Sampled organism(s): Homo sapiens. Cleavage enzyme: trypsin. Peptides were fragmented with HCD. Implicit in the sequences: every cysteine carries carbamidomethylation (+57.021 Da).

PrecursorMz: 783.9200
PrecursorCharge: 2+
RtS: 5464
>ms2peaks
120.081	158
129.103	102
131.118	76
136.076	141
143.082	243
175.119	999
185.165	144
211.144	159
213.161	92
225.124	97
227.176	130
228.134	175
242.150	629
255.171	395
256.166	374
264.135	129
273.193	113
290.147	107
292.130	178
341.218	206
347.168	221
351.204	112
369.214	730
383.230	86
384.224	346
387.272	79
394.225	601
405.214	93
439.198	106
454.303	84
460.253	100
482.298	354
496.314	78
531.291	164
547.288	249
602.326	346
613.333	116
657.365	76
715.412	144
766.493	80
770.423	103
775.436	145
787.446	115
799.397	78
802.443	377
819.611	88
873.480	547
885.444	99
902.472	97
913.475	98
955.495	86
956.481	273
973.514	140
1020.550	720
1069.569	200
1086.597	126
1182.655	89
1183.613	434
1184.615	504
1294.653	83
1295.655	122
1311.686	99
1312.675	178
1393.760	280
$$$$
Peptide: [Carbamyl]-VIQYFASIAAIGDR (99%)
PTMs: carbamylation on the N-terminus | Precursor error: +3.4 ppm | Backbone bonds with an ion: 13 of 13 | Source protein: Myosin-6 (MYH6, P13533) | Organism: Homo sapiens | Observed mass: 1565.825 Da
Identified fragments:
| m/z | ion |
|---|---|
| 175.119 | y1 |
| 1020.550 | y10 |
| 242.150 | internal IQ |
| 873.480 | y9 |
| 1184.615 | y11 iso1 |
| 1183.613 | y11 |
| 802.443 | y8 |
| 256.166 | b2 |
| 384.224 | b3 |
| 602.326 | y6 |
| 547.288 | b4 |
| 143.082 | b1 |
| 347.168 | y3 |
| 292.130 | internal QY |
| 531.291 | y5 |
| 120.081 | imm(F) |
| 715.412 | y7 |
| 136.076 | imm(Y) |
| 264.135 | internal QY-CO |
| 1295.655 | y12-NH3 iso1 |
| 290.147 | y2 |
| 439.198 | internal QYF |
| 460.253 | y4 |
| 405.214 | internal IQY |
| 1294.653 | y12-NH3 |